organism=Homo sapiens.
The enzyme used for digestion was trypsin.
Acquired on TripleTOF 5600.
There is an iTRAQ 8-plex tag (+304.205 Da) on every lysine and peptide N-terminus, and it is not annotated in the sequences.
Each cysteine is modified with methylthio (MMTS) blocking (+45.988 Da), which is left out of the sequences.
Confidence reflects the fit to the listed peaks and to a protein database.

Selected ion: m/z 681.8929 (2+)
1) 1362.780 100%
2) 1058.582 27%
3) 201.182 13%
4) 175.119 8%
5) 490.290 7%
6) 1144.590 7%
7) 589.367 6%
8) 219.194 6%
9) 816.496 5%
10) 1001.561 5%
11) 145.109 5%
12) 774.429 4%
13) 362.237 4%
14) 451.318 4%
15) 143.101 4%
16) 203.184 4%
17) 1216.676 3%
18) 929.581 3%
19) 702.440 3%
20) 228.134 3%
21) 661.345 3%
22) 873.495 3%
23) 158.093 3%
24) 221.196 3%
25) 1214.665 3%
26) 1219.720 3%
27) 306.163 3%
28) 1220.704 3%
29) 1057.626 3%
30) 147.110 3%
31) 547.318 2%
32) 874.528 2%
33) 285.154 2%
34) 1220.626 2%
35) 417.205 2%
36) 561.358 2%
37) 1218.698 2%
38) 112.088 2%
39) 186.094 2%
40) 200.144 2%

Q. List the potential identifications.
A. GQVLNIQMR
Estimated probability: 99%

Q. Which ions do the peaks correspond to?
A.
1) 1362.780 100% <prec>
2) 1058.582 27% <unknown>
3) 201.182 13% <unknown>
4) 175.119 8% <y1>
5) 490.290 7% <b2>
6) 1144.590 7% <unknown>
7) 589.367 6% <b3>
8) 219.194 6% <unknown>
9) 816.496 5% <b5>
10) 1001.561 5% <y8>
11) 145.109 5% <unknown>
12) 774.429 4% <y6>
13) 362.237 4% <b1>
14) 451.318 4% <unknown>
15) 143.101 4% <unknown>
16) 203.184 4% <unknown>
17) 1216.676 3% <unknown>
18) 929.581 3% <b6>
19) 702.440 3% <b4>
20) 228.134 3% <unknown>
21) 661.345 3% <y5>
22) 873.495 3% <y7>
23) 158.093 3% <y1-NH3>
24) 221.196 3% <unknown>
25) 1214.665 3% <unknown>
26) 1219.720 3% <unknown>
27) 306.163 3% <y2>
28) 1220.704 3% <unknown>
29) 1057.626 3% <b7>
30) 147.110 3% <unknown>
31) 547.318 2% <unknown>
32) 874.528 2% <unknown>
33) 285.154 2% <unknown>
34) 1220.626 2% <unknown>
35) 417.205 2% <unknown>
36) 561.358 2% <a3>
37) 1218.698 2% <unknown>
38) 112.088 2% <imm. R-NH3>
39) 186.094 2% <unknown>
40) 200.144 2% <unknown>

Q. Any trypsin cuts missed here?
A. No site was missed.